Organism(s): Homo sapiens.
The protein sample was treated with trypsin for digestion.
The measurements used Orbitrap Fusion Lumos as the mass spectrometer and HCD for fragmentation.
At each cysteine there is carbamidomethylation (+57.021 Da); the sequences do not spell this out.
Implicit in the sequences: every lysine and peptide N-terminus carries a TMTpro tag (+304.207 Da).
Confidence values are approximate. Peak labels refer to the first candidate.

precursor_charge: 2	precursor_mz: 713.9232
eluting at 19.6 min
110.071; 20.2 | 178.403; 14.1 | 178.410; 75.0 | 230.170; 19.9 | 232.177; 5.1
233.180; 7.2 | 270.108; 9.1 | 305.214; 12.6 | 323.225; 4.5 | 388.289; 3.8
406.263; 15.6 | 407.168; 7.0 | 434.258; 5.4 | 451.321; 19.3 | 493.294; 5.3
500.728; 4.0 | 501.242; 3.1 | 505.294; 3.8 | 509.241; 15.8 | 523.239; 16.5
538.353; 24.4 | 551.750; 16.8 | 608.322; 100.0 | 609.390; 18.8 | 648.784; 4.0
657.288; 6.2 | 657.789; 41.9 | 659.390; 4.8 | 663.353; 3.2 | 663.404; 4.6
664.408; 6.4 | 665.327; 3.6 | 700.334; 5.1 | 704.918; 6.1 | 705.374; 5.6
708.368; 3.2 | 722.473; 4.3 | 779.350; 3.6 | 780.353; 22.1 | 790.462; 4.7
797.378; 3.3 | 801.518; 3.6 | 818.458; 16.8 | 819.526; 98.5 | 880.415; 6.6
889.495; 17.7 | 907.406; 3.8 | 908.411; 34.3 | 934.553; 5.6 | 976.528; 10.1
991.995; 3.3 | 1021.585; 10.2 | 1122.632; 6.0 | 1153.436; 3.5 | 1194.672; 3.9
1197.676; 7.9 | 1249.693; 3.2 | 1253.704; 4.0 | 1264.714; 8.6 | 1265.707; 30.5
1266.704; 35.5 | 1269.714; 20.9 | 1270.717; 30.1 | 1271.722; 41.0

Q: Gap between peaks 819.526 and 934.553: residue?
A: The spacing comes out at 115.027. That corresponds to aspartate (D), residue mass 115.027.

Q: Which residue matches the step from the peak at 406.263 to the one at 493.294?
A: Measured gap 87.031 versus residue mass 87.032: a match to serine (S).

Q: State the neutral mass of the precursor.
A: 1425.832 Da, the result of (m/z minus 1.00728) times 2.

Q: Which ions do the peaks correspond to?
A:
| m/z | ion |
|---|---|
| 451.321 | y(1) |
| 538.353 | y(2) |
| 609.390 | y(3) |
| 722.473 | y(4) |
| 819.526 | y(5) |
| 934.553 | y(6) |
| 1021.585 | y(7) |
| 406.263 | b(1) |
| 493.294 | b(2) |
| 608.322 | b(3) |
| 705.374 | b(4) |
| 818.458 | b(5) |
| 889.495 | b(6) |
| 976.528 | b(7) |
| 801.518 | y(5)-H2O |
| 790.462 | a(5) |
| 704.918 | parent-H2O²⁺ |
| 305.214 | intact tag |

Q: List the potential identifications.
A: TSDPLASK
Match confidence: confident, 99%
Also possible: -

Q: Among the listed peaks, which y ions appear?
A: y1, y2, y3, y4, y5, y6 and y7.